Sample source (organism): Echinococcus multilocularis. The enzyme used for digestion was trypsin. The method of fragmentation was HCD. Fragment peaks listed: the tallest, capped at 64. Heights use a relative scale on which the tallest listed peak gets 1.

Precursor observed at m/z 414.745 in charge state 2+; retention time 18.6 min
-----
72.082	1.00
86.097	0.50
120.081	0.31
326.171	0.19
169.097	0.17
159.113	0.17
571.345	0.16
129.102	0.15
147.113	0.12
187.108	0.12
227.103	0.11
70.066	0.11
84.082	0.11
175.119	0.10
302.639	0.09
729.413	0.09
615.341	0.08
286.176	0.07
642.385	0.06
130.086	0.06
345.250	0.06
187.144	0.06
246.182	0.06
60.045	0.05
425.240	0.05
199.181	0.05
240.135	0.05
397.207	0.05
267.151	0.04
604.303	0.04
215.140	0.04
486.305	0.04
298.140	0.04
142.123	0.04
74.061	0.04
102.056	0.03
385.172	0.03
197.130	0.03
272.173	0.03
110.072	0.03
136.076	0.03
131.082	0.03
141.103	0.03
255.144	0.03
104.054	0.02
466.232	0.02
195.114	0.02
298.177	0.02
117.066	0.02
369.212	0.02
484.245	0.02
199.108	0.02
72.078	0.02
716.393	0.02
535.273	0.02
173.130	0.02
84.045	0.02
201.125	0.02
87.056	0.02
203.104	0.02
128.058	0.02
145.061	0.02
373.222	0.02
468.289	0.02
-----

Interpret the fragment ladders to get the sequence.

The precursor ion at m/z 414.745 carries charge 2+, so its neutral mass is 827.475 Da.

y ladder from the C-terminus, baseline water + proton = 19.018:
y1 147.113: +128.095 = K
y2 246.182: +99.069 = V
y3 345.250: +99.068 = V
y5 571.345: +226.095 = a gap that fits E + P (order open)
y6 642.385: +71.040 = A
y7 729.413: +87.028 = S
From: last y ion; to: whole peptide (MH+); difference: 99.07 = V

The b ladder begins at 1.007 (a proton) and is read from the N-terminus:
b2 187.108: +186.101 = a gap that fits S + V (order open)
b? 484.245: +297.137 = unidentified residues
The whole peptide (MH+ - H2O) lies 326.23 above the last b ion, matching unidentified residues

That gives VSA(226.095 Da)VVK; these steps do not settle the rest.

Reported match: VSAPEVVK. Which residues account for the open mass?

226.095 Da is PE, whose residues add up to 226.095.
Its calculated mass is 827.475 Da, and the precursor gives 827.475.

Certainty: 0.99
Fragment annotation: 60.045 -> imm. S | 70.066 -> imm. P | 72.082 -> imm. V | 84.045 -> imm. E-H2O | 84.082 -> imm. K-NH3 | 102.056 -> imm. E | 129.102 -> y1-H2O | 130.086 -> y1-NH3 | 147.113 -> y1 | 159.113 -> a2 | 169.097 -> b2-H2O | 187.108 -> b2 | 199.108 -> int. PE-CO | 227.103 -> int. PE | 240.135 -> b3-H2O | 246.182 -> y2 | 286.176 -> y5^2 | 298.140 -> int. APE | 326.171 -> int. PEV | 345.250 -> y3 | 385.172 -> int. SAPE | 397.207 -> int. APEV | 425.240 -> int. PEVV | 466.232 -> b5-H2O | 484.245 -> b5 | 571.345 -> y5 | 642.385 -> y6 | 729.413 -> y7